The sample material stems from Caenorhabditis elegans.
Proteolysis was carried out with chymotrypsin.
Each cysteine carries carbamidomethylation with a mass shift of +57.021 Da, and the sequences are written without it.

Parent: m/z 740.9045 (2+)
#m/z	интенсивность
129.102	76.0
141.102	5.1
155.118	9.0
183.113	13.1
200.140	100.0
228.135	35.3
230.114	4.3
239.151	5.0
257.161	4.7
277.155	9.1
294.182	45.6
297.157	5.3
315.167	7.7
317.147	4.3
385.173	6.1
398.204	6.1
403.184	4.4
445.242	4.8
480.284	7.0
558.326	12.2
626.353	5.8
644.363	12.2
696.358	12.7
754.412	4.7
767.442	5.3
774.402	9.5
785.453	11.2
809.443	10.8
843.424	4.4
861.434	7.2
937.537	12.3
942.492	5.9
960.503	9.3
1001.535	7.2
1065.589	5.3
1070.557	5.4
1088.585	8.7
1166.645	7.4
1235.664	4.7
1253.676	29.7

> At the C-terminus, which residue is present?
The residue is phenylalanine (F).

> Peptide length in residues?
13 residues long.

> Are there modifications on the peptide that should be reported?
None.

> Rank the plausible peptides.
NISTQKITDSVKF
Assignment confidence: firm, 99%

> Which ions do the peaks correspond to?
a2 = 200.14, y2 = 294.18, b2 = 228.14, y11 = 1253.68, y6 = 696.36, y8 = 937.54, b7 = 785.45, y7 = 809.44, y2-NH3 = 277.16, b3 = 315.17, y10 = 1166.65, b9 = 1001.54, y4 = 480.28, b4-H2O = 398.20, b10-H2O = 1070.56, b3-H2O = 297.16, b7-H2O = 767.44, y9 = 1065.59, internal STQK = 445.24, internal QK = 257.16, y11-H2O = 1235.66, internal TDSV = 403.18, internal STQ = 317.15, internal TQ = 230.11

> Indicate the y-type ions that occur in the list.
y2, y4, y6, y7, y8, y9, y10 and y11.

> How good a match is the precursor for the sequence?
Using the theoretical m/z of 740.9039, one obtains an error of +0.8 ppm.